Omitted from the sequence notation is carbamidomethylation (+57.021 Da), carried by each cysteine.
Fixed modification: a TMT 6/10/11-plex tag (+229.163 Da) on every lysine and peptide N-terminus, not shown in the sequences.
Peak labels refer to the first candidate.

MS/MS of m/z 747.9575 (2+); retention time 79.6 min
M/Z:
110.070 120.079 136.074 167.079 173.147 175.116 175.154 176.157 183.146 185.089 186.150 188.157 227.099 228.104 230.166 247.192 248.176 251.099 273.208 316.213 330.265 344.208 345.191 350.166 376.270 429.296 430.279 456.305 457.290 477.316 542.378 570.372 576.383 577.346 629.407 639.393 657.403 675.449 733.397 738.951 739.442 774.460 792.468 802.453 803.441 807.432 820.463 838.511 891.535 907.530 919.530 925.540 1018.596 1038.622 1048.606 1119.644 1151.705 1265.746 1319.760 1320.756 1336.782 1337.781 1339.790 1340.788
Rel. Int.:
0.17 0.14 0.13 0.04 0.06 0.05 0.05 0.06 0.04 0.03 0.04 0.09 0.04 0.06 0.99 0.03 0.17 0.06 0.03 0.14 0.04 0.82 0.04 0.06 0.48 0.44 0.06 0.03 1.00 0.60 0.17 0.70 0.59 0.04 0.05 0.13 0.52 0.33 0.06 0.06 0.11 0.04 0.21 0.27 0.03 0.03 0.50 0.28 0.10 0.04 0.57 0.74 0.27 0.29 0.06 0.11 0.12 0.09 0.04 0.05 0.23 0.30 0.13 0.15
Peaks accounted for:
y1 376.27
y2 477.32
y3 576.38
y4 675.45
y5 838.51
y6 925.54
y7 1038.62
y8 1151.71
b1 344.21
b2 457.29
b3 570.37
b4 657.40
b5 820.46
b6 919.53
b7 1018.60
b8 1119.64
y6-H2O 907.53
b4-H2O 639.39
b5-H2O 802.45
b5-NH3 803.44
a1 316.21
a2 429.30
a3 542.38
a4 629.41
a5 792.47
a6 891.54
precursor-H2O 2+ 738.95
precursor-NH3 2+ 739.44
int. SY 251.10
int. SYV 350.17
imm(Y) 136.07
whole tag 230.17
Best candidate: NLISYVVTK [secure, 99%]
Chemical formula: C64[13C]8H121N13[15N]2O18
Theoretical neutral mass: 1493.9223 Da
Error: -14.6 ppm
Protein: LETM1 domain-containing protein 1 (Letmd1, Q924L1)
Location: 55-63
Measured neutral mass: 1493.900 Da
Residues the ladder does not order: none

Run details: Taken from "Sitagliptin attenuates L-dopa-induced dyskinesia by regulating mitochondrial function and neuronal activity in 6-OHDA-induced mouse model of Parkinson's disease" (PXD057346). The specimen is from Mus musculus. Sample details: run type: fraction series; material: striatum; mixed conditions: vehicle + L-dopa and sitagliptin + L-dopa; fraction: fraction 07. The protein sample was treated with trypsin for digestion. The instrument in this experiment was Orbitrap Exploris 240; ions were fragmented by HCD.